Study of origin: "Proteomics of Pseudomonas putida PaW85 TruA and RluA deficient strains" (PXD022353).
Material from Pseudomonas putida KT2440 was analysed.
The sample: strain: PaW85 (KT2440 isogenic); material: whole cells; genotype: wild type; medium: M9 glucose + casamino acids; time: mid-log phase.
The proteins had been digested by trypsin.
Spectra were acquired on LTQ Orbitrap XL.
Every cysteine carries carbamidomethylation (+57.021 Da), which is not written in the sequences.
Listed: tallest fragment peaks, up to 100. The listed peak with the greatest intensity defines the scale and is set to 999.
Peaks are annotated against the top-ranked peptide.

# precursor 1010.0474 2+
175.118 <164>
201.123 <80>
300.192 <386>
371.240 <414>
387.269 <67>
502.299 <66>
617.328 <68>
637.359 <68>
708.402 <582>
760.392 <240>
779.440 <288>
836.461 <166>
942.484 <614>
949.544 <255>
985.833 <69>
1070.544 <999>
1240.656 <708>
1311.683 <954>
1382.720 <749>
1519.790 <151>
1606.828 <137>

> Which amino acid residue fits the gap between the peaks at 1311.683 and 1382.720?
The match is alanine (A): gap 71.037, residue mass 71.037.

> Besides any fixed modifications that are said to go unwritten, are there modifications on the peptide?
None to report.

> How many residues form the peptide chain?
Length: 20 residues.

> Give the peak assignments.
175.118 y1
201.123 b2
300.192 b3
387.269 y3
502.299 y4
617.328 y5
637.359 b6
708.402 b7
760.392 y15^2
779.440 b8
836.461 b9
942.484 y8
949.544 b10
1070.544 y10
1240.656 y12
1311.683 y13
1382.720 y14
1519.790 y15
1606.828 y16

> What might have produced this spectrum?
SLVLSHAAGIGAPLDDDLVR [99%]

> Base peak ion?
At m/z 1070.544 the ion is y10, which denotes the last 10 residues (GAPLDDDLVR), charge 1+.

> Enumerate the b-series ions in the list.
b2, b3, b6, b7, b8, b9 and b10.

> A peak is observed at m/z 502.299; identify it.
Peak at m/z 502.299, assigned y4: the last 4 residues (DLVR), charge 1+.